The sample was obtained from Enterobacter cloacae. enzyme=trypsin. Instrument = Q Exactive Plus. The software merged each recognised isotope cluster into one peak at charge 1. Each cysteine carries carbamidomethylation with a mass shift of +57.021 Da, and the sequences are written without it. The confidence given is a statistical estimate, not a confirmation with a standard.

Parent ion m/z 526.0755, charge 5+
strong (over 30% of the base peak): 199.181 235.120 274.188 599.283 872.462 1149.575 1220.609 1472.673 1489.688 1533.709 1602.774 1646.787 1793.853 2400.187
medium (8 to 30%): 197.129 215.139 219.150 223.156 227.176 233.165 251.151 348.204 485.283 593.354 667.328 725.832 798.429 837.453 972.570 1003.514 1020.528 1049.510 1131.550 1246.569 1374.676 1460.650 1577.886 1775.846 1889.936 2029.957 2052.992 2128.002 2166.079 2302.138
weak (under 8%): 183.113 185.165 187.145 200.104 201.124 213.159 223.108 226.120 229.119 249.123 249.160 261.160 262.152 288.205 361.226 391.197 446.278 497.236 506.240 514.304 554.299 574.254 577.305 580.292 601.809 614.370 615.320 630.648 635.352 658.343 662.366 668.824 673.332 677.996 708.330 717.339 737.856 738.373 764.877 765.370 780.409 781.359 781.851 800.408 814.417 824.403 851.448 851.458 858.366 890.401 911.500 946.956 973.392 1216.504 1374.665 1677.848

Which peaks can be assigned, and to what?
a2: 199.181
b2: 227.176
y2: 274.188
internal-IPH: 348.204
y13+++: 497.236
y5: 615.320
y17+++: 630.648
y7: 872.462
b8: 911.500
y10: 1131.550
y11: 1246.569
y12: 1374.665
y13-NH3: 1472.673
y13: 1489.688
y14: 1602.774
y17: 1889.936
y18: 2052.992
y19: 2166.079
y21: 2400.187

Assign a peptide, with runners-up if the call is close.
IIPHIYSSIIDKDSGDTRPEDVR (99%)